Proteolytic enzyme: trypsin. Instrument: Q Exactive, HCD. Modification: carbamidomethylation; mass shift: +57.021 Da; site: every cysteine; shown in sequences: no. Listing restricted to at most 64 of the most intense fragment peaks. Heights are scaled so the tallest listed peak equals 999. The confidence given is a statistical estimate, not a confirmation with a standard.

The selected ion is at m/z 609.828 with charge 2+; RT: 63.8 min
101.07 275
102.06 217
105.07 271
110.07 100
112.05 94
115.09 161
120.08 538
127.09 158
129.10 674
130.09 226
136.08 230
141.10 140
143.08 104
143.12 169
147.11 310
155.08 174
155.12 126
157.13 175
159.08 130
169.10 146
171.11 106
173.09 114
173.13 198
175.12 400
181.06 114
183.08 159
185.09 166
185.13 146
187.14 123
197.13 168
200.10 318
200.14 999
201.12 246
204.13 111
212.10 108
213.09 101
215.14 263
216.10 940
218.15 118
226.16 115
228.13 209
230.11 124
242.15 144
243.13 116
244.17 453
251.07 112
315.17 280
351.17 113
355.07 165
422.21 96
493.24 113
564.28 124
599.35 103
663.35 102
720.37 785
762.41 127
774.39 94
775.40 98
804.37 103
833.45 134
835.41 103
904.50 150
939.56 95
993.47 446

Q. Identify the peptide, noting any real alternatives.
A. SQVAAVVAAAM[Oxidation]GK, probability 99%

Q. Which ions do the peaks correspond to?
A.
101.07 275 Q immonium
102.06 217 ?
105.07 271 ?
110.07 100 ?
112.05 94 ?
115.09 161 ?
120.08 538 ?
127.09 158 ?
129.10 674 y1-H2O
130.09 226 y1-NH3
136.08 230 ?
141.10 140 ?
143.08 104 ?
143.12 169 ?
147.11 310 y1
155.08 174 ?
155.12 126 ?
157.13 175 ?
159.08 130 ?
169.10 146 ?
171.11 106 ?
173.09 114 ?
173.13 198 ?
175.12 400 ?
181.06 114 ?
183.08 159 ?
185.09 166 ?
185.13 146 ?
187.14 123 ?
197.13 168 ?
200.10 318 ?
200.14 999 ?
201.12 246 ?
204.13 111 y2
212.10 108 ?
213.09 101 ?
215.14 263 ?
216.10 940 b2
218.15 118 ?
226.16 115 ?
228.13 209 ?
230.11 124 ?
242.15 144 int(VAA)
243.13 116 ?
244.17 453 ?
251.07 112 ?
315.17 280 b3
351.17 113 y3
355.07 165 ?
422.21 96 y4
493.24 113 y5
564.28 124 y6
599.35 103 y7-CH4SO
663.35 102 y7
720.37 785 ?
762.41 127 ?
774.39 94 ?
775.40 98 ?
804.37 103 ?
833.45 134 y9
835.41 103 ?
904.50 150 y10
939.56 95 y11-CH4SO
993.47 446 ?

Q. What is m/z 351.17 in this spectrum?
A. Ion: y3. m/z: 351.17. Corresponds to the last 3 residues (MGK), charge 1+.

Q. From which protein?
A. NAD(P)-binding domain-containing protein (D9Q98_000565, A0A9D4TYC5), residues 266 to 278.

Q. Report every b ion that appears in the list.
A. b2 and b3.